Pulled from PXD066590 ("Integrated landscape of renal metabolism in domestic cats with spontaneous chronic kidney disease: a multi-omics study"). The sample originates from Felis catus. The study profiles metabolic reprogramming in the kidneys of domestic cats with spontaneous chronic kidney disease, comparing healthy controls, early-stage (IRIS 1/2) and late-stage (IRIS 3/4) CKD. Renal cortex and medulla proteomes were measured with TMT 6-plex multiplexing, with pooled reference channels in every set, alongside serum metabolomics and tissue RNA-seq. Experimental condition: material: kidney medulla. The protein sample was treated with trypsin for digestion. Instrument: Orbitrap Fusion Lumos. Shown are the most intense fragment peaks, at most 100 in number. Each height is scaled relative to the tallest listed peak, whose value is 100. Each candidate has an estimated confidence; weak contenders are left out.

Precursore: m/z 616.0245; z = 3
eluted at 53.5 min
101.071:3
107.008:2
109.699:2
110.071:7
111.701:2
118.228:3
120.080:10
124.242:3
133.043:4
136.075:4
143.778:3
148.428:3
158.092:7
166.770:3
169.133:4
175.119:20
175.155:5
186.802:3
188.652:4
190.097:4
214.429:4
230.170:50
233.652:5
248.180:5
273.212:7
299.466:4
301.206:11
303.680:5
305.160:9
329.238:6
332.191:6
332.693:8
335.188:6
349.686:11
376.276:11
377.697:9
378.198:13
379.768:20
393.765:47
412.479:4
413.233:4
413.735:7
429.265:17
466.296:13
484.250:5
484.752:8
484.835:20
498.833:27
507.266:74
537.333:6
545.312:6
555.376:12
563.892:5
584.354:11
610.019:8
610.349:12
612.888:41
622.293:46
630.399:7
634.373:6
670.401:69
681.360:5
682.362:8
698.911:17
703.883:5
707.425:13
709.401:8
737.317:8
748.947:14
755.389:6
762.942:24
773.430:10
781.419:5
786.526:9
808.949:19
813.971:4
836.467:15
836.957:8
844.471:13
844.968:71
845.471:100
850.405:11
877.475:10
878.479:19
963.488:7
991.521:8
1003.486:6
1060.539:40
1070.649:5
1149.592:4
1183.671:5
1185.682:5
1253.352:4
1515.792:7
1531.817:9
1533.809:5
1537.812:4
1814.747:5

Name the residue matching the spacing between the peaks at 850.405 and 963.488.
That is a gap of 113.083, so it matches leucine or isoleucine (L/I) (residue mass 113.084).

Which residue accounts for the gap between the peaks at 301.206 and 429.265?
Gap 128.059: glutamine (Q), residue mass 128.059.

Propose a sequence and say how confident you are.
1. (tmt)-AQK(tmt)PLLDDGQFR (99%)

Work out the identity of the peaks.
175.119: y1
507.266: y4
622.293: y5
737.317: y6
850.405: y7
963.488: y8
1060.539: y9
709.401: y10++
773.430: y11++
301.206: b1
429.265: b2
786.526: b3
393.765: b3++
498.833: b5++
555.376: b6++
612.888: b7++
670.401: b8++
698.911: b9++
762.942: b10++
836.467: b11++
158.092: y1-NH3
305.160: y2-NH3
273.212: a1
610.019: p-H2O+++
610.349: p-NH3+++
101.071: Q immonium
120.080: F immonium
230.170: tag ion

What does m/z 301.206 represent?
At m/z 301.206: b1, corresponding to the first residue (A), charge 1+.

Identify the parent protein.
Carnitine O-palmitoyltransferase 2, mitochondrial (CPT2, A0ABI7ZFN6), residues 67 to 78.

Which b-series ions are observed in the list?
b1, b2, b3, b5, b6, b7, b8, b9, b10 and b11.